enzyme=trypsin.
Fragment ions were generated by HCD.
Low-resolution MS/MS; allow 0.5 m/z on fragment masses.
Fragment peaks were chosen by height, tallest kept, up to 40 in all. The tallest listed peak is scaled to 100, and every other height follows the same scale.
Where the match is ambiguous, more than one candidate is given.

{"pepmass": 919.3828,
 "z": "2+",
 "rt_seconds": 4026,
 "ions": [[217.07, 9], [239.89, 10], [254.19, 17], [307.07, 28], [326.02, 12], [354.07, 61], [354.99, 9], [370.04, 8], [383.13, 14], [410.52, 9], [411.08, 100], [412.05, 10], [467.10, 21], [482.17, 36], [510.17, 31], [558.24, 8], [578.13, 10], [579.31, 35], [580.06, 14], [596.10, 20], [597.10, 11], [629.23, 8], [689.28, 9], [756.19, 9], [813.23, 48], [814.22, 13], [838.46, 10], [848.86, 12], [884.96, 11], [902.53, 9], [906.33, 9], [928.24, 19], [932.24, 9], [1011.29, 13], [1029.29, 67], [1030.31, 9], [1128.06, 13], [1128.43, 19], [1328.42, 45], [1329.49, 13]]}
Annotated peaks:
- y2, 307.07
- a3, 326.02
- b3, 354.07
- b3 M+1, 354.99
- a4, 383.13
- b4, 411.08
- b4 M+1, 412.05
- y3, 467.10
- a5, 482.17
- b5, 510.17
- y4-H2O, 578.13
- b6-H2O, 579.31
- y4, 596.10
- y5, 756.19
- y6, 813.23
- y6 M+1, 814.22
- y7, 928.24
- y8-H2O, 1011.29
- y8, 1029.29
- y8 M+1, 1030.31
- y9, 1128.43
- y11, 1328.42
- y11 M+1, 1329.49
Likeliest peptide: C[+39.9949]PLGVSLVTDGC[+57.0215]EC[+57.0215]C[+57.0215]K [likely, 70%]